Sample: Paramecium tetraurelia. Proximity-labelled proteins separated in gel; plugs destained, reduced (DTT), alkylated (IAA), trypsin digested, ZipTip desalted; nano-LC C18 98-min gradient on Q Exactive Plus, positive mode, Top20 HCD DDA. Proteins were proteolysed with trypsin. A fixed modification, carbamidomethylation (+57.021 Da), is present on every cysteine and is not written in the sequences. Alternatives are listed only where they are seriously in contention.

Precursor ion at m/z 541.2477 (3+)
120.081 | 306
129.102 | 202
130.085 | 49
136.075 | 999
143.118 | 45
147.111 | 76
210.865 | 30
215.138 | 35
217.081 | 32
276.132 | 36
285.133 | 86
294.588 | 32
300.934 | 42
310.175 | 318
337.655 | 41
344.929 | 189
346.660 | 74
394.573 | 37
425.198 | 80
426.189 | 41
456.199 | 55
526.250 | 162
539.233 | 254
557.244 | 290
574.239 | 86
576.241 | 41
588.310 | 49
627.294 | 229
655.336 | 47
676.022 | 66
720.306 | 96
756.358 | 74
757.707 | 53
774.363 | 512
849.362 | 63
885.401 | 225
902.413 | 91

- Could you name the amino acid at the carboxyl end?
  That is lysine (K).

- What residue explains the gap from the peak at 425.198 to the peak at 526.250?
  They sit 101.052 apart, and that matches threonine (T) (residue mass 101.048).

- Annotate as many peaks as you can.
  {"y1 +K": 147.111, "y2 +Y": 310.175, "y3 +D": 425.198, "y4 +T": 526.250, "y5 +T": 627.294, "y6 +F": 774.363, "y7 +Q": 902.413, "b2 +FH": 285.133, "b4 +GN": 456.199, "b5 +T": 557.244, "b6 +Y": 720.306, "y1-H2O": 129.102, "y1-NH3": 130.085, "y6-H2O": 756.358, "y7-NH3": 885.401, "b5-H2O": 539.233, "int. TD": 217.081, "int. QF": 276.132, "F immonium": 120.081, "Y immonium": 136.075}

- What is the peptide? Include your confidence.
  1) FHGNTYQFTTDYK 0.99